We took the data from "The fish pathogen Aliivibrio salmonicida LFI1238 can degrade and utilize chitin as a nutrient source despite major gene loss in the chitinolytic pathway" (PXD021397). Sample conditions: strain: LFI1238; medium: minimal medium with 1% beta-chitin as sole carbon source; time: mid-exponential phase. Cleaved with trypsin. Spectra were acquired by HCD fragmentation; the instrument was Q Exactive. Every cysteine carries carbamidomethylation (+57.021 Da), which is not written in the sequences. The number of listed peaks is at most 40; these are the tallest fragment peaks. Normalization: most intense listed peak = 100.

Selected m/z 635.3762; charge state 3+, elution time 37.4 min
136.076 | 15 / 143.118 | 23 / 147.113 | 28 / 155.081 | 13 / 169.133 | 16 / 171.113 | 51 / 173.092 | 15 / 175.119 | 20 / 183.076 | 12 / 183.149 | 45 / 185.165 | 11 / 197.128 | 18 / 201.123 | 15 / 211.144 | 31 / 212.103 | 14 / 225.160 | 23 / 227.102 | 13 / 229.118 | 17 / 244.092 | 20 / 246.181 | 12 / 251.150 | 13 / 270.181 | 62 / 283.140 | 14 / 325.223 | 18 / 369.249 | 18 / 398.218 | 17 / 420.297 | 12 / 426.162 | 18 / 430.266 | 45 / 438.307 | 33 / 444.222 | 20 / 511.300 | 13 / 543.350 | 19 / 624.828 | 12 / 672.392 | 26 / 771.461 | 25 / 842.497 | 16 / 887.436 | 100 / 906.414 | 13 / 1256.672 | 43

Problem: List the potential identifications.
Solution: IPPVKLPESTAVELPSVK
Match probability: 99%

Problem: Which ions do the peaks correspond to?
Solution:
| m/z | ion |
|---|---|
| 147.113 | y1+ |
| 246.181 | y2+ |
| 430.266 | y4+ |
| 543.350 | y5+ |
| 672.392 | y6+ |
| 771.461 | y7+ |
| 842.497 | y8+ |
| 1256.672 | y12+ |
| 211.144 | b2+ |
| 183.149 | a2+ |
| 325.223 | int(PVK) |
| 438.307 | int(PVKL) |

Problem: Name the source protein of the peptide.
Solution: Pseudouridine synthase (rluC, B6EIZ3), residues 68 to 85.